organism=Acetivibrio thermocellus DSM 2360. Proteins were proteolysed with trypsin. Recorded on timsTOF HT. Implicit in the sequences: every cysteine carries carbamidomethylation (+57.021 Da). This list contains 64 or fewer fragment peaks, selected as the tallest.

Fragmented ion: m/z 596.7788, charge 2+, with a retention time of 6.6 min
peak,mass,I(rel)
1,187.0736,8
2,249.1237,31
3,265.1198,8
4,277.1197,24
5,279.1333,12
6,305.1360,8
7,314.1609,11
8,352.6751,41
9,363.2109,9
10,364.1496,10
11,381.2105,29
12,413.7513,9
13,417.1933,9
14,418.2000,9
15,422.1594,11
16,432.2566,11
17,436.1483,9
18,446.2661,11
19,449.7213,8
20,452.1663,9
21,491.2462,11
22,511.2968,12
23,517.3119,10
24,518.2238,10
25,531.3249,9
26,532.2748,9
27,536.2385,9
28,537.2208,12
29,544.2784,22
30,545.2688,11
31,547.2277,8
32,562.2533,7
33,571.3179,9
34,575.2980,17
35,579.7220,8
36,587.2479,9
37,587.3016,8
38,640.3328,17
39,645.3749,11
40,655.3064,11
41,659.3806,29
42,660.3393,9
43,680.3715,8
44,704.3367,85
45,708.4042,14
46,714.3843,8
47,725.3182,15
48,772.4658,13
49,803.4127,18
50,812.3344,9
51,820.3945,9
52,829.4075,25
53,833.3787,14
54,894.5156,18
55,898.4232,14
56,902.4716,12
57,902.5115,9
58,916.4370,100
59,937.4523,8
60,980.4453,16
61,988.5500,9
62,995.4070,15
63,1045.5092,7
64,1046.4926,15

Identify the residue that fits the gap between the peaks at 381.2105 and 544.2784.
The gap is 163.0679, which matches tyrosine (Y), residue mass 163.0633.

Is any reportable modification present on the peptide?
Yes. Mods: deamidation on N4.

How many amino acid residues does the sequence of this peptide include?
10 residues in total.

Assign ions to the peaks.
a2 249.1237, b2 277.1197, b3 364.1496, y3 381.2105, y8-H2O++ 449.7213, y4 544.2784, y5-NH3 640.3328, y6 714.3843, b7 812.3344, y7 829.4075, y8-H2O 898.4232, y8 916.4370

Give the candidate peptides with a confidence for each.
FESN(deam)GLYFSK (almost certain, 99%)